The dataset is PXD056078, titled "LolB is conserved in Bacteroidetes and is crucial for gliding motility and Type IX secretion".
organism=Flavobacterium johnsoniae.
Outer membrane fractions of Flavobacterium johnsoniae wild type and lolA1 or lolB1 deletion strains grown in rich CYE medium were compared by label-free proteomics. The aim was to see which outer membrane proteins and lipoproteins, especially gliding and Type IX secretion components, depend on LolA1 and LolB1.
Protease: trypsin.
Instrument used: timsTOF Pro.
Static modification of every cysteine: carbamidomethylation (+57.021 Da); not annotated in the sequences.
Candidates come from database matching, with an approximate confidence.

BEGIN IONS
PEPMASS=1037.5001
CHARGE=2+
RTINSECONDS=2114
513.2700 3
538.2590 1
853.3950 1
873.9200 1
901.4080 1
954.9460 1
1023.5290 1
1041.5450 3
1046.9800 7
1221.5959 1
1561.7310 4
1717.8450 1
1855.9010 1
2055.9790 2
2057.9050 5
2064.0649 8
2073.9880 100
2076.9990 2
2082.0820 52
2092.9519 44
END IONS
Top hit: LGNIDPENPNNASSIDFTR
Conf.: 0.60
Other possibilities: another sequence or form - 0.40
Neutral mass: 2072.986 Da
Peak assignments:
- y4, 538.2590
- y11, 1221.5959
- y14 +PEN, 1561.7310
- b5, 513.2700
- b8 +PEN, 853.3950
- precursor, 2073.9880